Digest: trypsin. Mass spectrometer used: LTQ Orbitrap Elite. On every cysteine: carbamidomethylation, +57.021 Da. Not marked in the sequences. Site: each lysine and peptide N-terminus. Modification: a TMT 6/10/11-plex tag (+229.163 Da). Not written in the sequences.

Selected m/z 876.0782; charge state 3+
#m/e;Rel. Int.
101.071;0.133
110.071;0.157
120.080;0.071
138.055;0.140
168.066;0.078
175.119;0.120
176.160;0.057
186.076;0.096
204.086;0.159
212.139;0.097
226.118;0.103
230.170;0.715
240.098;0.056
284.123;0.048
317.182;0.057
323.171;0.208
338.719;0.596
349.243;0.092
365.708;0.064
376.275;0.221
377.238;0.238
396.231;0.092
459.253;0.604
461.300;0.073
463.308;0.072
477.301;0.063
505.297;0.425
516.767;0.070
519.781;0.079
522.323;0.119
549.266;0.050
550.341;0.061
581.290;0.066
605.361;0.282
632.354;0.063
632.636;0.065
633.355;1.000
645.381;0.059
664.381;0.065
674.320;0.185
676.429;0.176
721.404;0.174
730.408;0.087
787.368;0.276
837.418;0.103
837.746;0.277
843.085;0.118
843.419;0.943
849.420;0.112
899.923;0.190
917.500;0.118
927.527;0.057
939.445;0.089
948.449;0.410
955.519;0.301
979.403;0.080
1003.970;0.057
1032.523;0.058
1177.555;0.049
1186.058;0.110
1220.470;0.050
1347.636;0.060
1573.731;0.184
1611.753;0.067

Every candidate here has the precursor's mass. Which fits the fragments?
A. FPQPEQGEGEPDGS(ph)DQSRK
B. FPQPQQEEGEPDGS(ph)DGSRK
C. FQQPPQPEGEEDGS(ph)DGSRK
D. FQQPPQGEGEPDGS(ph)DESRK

(C)
Count the b and y ions that match: 2 for A, 7 for B, 10 for C and 6 for D.

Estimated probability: 99%
Peak identities: {"y1": 376.275, "y4": 676.429, "y4^2": 338.719, "y5^2": 396.231, "b1": 377.238, "b2": 505.297, "b3": 633.355, "b4": 730.408, "b6": 955.519, "b12": 1611.753, "y7-H3PO4": 917.500, "y7-H3PO4^2": 459.253, "y8-H3PO4": 1032.523, "y8-H3PO4^2": 516.767, "y9-H3PO4^2": 581.290, "y11-H3PO4": 1347.636, "y11-H3PO4^2": 674.320, "y13-H3PO4": 1573.731, "y13-H3PO4^2": 787.368, "y15-H3PO4^2": 899.923, "y16-H3PO4^2": 948.449, "a1": 349.243, "a2": 477.301, "a3": 605.361, "a6": 927.527, "prec-H3PO4^3": 843.419, "QP internal": 226.118, "PEG internal": 284.123, "QPP internal": 323.171, "PPQPE internal": 549.266, "immonium Q": 101.071, "immonium F": 120.080, "whole tag": 230.170}